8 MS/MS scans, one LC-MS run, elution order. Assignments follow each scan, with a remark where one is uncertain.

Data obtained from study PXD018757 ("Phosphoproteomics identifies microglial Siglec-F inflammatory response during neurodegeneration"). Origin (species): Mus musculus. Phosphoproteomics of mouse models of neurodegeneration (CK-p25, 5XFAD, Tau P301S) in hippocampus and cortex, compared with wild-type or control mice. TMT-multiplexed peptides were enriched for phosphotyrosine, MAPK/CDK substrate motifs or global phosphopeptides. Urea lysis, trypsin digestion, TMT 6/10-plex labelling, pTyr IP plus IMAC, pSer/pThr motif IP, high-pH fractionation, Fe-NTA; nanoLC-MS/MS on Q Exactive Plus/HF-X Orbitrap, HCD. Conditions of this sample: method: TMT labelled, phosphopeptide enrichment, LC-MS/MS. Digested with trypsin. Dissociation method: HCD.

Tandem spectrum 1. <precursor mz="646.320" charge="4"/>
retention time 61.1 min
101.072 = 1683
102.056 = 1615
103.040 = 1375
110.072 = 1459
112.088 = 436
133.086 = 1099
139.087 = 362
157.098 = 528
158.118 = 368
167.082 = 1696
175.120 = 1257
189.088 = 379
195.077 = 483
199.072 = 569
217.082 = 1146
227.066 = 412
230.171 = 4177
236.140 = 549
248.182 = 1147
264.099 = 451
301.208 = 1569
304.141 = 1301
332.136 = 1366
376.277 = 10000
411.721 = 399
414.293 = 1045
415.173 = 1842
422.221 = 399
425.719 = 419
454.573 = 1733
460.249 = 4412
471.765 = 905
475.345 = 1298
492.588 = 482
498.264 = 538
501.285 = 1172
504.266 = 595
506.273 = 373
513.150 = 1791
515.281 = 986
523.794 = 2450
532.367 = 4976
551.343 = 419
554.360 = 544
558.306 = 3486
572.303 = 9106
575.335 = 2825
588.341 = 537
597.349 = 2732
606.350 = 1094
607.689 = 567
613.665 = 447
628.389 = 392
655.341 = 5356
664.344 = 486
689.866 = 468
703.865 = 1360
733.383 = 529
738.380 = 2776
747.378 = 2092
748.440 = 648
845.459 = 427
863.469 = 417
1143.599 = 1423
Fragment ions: imm Q = 101.07 | imm E = 102.06 | imm R-NH3 = 112.09 | whole tag = 230.17 | y1 = 376.28 | b6²⁺ = 471.77 | y2 = 475.35 | b7-H2O²⁺ = 506.27 | b7²⁺ = 515.28 | y3 = 532.37 | b8²⁺ = 572.30 | b10-H3PO4²⁺ = 655.34 | b11-H3PO4²⁺ = 703.87 | b12-H3PO4²⁺ = 747.38 | y5 = 748.44 | y6-H2O = 845.46 | y6 = 863.47 | b8 = 1143.60
Rank 1: (+229.16)-DALREQSNPS(+79.97)PSQDTDGVK(+229.16)
Assignment confidence: fairly high
Chemical formula: C98[13C]8H175N28[15N]2O42P
Cleavages seen: 8 of 18

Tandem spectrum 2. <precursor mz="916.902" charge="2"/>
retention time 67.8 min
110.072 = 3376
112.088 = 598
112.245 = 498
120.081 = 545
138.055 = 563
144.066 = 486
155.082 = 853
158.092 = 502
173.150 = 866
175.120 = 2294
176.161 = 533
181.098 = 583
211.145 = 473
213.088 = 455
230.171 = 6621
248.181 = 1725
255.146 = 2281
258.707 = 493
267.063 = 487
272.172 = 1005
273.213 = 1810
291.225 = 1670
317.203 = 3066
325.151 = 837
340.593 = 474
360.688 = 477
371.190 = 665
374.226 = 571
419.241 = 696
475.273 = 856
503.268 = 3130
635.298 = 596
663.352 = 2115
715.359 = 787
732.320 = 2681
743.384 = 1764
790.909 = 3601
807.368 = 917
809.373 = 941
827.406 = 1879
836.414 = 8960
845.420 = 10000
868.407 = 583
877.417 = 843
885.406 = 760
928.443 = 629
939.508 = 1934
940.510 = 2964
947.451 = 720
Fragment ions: imm R-NH3 = 112.09 | imm F = 120.08 | y1-NH3 = 158.09 | y1 = 175.12 | whole tag = 230.17 | y2-NH3 = 255.15 | y2 = 272.17 | b1 = 317.20 | b2 = 374.23 | y3 = 419.24 | a3 = 475.27 | b3 = 503.27 | b5-H3PO4 = 732.32 | y7-CH4SO = 743.38 | b7-H3PO4 = 928.44 | y9-CH4SO = 939.51
Rank 1: (+229.16)-SGEC(+57.02)S(+79.97)PVPM(+15.99)GSFPR
Assignment confidence: high
Chemical formula: C71[13C]4H119N19[15N]O27PS2
Cleavages seen: 6 of 13

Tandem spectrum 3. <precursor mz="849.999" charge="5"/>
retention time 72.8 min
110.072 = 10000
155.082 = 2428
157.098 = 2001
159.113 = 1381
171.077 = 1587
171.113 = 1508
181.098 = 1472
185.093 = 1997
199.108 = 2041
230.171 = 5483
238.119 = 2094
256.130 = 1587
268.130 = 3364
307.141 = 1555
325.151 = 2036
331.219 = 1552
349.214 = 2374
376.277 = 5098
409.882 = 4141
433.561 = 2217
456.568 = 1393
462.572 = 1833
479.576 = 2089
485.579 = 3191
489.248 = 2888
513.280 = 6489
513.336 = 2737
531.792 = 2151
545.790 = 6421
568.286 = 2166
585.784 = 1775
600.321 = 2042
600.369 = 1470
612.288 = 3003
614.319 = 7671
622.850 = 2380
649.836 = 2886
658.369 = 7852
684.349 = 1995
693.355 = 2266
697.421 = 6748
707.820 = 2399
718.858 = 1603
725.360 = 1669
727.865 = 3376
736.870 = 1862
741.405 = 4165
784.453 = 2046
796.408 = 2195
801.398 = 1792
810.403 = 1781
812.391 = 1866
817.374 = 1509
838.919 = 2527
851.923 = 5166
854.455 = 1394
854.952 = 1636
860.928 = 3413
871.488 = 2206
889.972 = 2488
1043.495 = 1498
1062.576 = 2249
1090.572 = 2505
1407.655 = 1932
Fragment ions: imm H = 110.07 | PG internal = 155.08 | SP-CO internal = 157.10 | TP-CO internal = 171.11 | TP-H2O internal = 181.10 | SP internal = 185.09 | TP internal = 199.11 | whole tag = 230.17 | TPG-H2O internal = 238.12 | TPG internal = 256.13 | y4²⁺ = 349.21 | y1 = 376.28 | b10³⁺ = 409.88 | b11³⁺ = 433.56 | b12³⁺ = 462.57 | b8²⁺ = 489.25 | y2 = 513.34 | b9²⁺ = 545.79 | y9-H3PO4²⁺ = 585.78 | y3 = 600.37 | b10²⁺ = 614.32 | b11²⁺ = 649.84 | b12-H2O²⁺ = 684.35 | b12²⁺ = 693.36 | y4 = 697.42 | y11-H3PO4²⁺ = 707.82 | b13-H2O²⁺ = 727.87 | b13²⁺ = 736.87 | y5 = 784.45 | b14-H2O²⁺ = 801.40 | b14²⁺ = 810.40 | b15-H2O²⁺ = 851.92 | y6-NH3 = 854.46 | b15²⁺ = 860.93 | y6 = 871.49 | y18-H3PO4²⁺ = 1043.50 | a9 = 1062.58 | b9 = 1090.57
Rank 1: (+229.16)-SRGEGSSSLHASSFTPGTSPTSVSSLDEDS(+79.97)DSSPSHK(+229.16)
Assignment confidence: low
Runners-up: (+229.16)-SRGEGSSSLHASSFTPGTS(+79.97)PTSVSSLDEDSDSSPSHK(+229.16) - very low; (+229.16)-SRGEGSSSLHASSFTPGTSPTS(+79.97)VSSLDEDSDSSPSHK(+229.16) - very low; (+229.16)-SRGEGSSSLHASSFTPGTSPTSVS(+79.97)SLDEDSDSSPSHK(+229.16) - very low

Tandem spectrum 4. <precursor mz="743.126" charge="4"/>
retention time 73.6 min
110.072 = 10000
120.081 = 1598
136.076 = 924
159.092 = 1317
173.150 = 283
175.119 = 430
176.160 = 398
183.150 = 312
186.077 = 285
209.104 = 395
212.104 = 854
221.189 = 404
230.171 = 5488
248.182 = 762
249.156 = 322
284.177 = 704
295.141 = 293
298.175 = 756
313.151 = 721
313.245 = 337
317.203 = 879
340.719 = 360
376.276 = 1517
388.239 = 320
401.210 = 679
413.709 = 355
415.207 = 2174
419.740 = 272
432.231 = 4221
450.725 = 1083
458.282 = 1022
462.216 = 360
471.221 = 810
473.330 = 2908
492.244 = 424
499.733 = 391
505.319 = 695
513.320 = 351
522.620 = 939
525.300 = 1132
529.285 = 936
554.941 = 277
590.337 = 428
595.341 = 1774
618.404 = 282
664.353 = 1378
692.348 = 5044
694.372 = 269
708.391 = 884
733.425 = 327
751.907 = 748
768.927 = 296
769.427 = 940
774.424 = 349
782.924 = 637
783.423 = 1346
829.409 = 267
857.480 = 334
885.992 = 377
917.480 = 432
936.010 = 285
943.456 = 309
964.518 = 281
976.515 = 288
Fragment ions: imm H = 110.07 | imm Y = 136.08 | HA internal = 209.10 | whole tag = 230.17 | PLS internal = 298.18 | b1 = 317.20 | y1 = 376.28 | b5²⁺ = 415.21 | b2 = 432.23 | b6²⁺ = 450.73 | y2 = 473.33 | b7-H2O²⁺ = 492.24 | b3 = 529.29 | a4 = 664.35 | b4 = 692.35 | y9-H3PO4²⁺ = 708.39 | y10-H3PO4²⁺ = 751.91 | b5 = 829.41 | y14-H3PO4²⁺ = 936.01
Rank 1: (+229.16)-SDPYHATTGPLSPSK(+229.16)DC(+57.02)GS(+79.97)PK(+229.16)
Assignment confidence: medium
Runners-up: (+229.16)-SDPYHATTGPLSPS(+79.97)K(+229.16)DC(+57.02)GSPK(+229.16) - very low; (+229.16)-SDPYHATTGPLS(+79.97)PSK(+229.16)DC(+57.02)GSPK(+229.16) - very low

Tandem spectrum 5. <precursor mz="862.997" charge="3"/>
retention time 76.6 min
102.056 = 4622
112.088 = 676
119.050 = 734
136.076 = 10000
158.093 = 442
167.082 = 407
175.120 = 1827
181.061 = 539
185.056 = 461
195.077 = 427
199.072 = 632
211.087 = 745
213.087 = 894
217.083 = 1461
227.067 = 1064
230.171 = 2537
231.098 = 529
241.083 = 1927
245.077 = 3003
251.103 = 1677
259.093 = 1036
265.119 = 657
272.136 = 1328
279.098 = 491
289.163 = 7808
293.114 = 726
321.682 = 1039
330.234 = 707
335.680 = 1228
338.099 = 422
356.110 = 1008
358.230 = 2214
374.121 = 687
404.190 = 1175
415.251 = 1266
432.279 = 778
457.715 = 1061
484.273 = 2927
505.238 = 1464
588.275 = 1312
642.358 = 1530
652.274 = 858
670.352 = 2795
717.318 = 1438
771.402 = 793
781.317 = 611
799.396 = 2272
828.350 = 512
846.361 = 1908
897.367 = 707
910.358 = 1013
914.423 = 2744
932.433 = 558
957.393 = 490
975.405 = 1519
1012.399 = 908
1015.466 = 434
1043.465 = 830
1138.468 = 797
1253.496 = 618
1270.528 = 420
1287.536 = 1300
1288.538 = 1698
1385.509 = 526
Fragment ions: imm E = 102.06 | imm R-NH3 = 112.09 | imm Y = 136.08 | y1-NH3 = 158.09 | y1 = 175.12 | TD-H2O internal = 199.07 | TD internal = 217.08 | ED-H2O internal = 227.07 | whole tag = 230.17 | EE-CO internal = 231.10 | EE-H2O internal = 241.08 | ED internal = 245.08 | DY-CO internal = 251.10 | EE internal = 259.09 | YE-CO internal = 265.12 | y2-NH3 = 272.14 | DY internal = 279.10 | y2 = 289.16 | YE internal = 293.11 | a1 = 330.23 | EDE-H2O internal = 356.11 | b1 = 358.23 | EDE internal = 374.12 | y3 = 404.19 | b2 = 415.25 | b3-H3PO4 = 484.27 | y4 = 505.24 | y5-CH4SO = 588.28 | y5 = 652.27 | b4-H3PO4 = 670.35 | y6-CH4SO = 717.32 | y6 = 781.32 | b5-H3PO4 = 799.40 | y7-CH4SO = 846.36 | b5 = 897.37 | y7 = 910.36 | b6-H3PO4 = 914.42 | y8-CH4SO = 975.41 | b6 = 1012.40 | b7-H3PO4 = 1043.47 | y9-CH4SO = 1138.47 | y10-CH4SO = 1253.50 | b9-H3PO4 = 1287.54 | b9-H3PO4 iso1 = 1288.54 | b9 = 1385.51
Rank 1: (+229.16)-QGS(+79.97)WEDEEDYEEEM(+15.99)TDNR
Assignment confidence: high
Chemical formula: C99[13C]4H149N25[15N]O48PS
Cleavages seen: 12 of 17

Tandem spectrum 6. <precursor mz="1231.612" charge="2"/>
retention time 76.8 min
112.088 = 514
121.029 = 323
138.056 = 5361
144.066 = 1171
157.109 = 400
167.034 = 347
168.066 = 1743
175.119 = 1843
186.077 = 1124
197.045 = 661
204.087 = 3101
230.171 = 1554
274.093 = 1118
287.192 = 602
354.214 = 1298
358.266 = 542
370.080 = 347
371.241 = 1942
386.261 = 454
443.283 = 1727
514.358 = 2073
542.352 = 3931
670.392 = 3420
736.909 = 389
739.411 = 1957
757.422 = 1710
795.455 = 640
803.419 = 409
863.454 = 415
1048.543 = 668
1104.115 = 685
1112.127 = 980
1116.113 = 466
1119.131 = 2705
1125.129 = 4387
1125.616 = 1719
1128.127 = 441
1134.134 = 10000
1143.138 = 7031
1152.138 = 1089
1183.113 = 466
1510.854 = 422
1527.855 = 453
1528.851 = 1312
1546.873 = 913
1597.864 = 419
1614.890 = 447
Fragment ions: imm R-NH3 = 112.09 | y1-H2O = 157.11 | y1 = 175.12 | whole tag = 230.17 | b1 = 287.19 | y3-NH3 = 354.21 | a2 = 358.27 | y3 = 371.24 | b2 = 386.26 | b3 = 443.28 | a4 = 514.36 | b4 = 542.35 | y6 = 670.39 | y7-H3PO4 = 739.41 | b7-H3PO4 = 795.46 | y10-H3PO4 = 1048.54 | b14-H3PO4 = 1527.86
Rank 1: (+229.16)-GVGVPSS(+79.97)PVRAPPDS(+79.97)PTTPVR
Assignment confidence: low
Runners-up: (+229.16)-GVGVPS(+79.97)SPVRAPPDS(+79.97)PTTPVR - very low; (+229.16)-GVGVPSS(+79.97)PVRAPPDSPTT(+79.97)PVR - very low; (+229.16)-GVGVPS(+79.97)SPVRAPPDSPTT(+79.97)PVR - very low

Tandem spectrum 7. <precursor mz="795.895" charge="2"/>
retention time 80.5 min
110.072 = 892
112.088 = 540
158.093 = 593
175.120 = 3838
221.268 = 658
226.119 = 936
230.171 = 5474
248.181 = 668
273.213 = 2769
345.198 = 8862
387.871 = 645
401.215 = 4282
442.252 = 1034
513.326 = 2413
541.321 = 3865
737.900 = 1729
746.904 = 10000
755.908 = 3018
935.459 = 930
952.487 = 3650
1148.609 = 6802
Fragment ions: imm R-NH3 = 112.09 | y1-NH3 = 158.09 | y1 = 175.12 | PQ internal = 226.12 | whole tag = 230.17 | b1 = 345.20 | y3 = 401.22 | b2 = 442.25 | a3 = 513.33 | b3 = 541.32 | prec-H3PO4²⁺ = 746.90 | y9-H3PO4 = 952.49 | y11-H3PO4 = 1148.61
Rank 1: (+229.16)-DPVPQSGLS(+79.97)PER
Assignment confidence: medium
Runners-up: (+229.16)-DPVPQS(+79.97)GLSPER - very low

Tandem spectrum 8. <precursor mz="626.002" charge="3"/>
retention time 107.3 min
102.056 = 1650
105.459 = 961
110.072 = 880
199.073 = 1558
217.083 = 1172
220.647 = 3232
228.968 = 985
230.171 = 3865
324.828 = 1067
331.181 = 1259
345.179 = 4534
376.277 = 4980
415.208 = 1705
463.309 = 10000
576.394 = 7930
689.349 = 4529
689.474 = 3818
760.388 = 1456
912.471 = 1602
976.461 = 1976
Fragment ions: imm E = 102.06 | SE-H2O internal = 199.07 | SE internal = 217.08 | whole tag = 230.17 | y1 = 376.28 | y2 = 463.31 | y3 = 576.39 | b5-H3PO4 = 689.35 | y4 = 689.47 | b6-H3PO4 = 760.39 | b8-H3PO4 = 976.46
Rank 1: (+229.16)-M(+15.99)TAS(+79.97)AASELILSK(+229.16)
Assignment confidence: medium
Runners-up: (+229.16)-M(+15.99)T(+79.97)ASAASELILSK(+229.16) - very low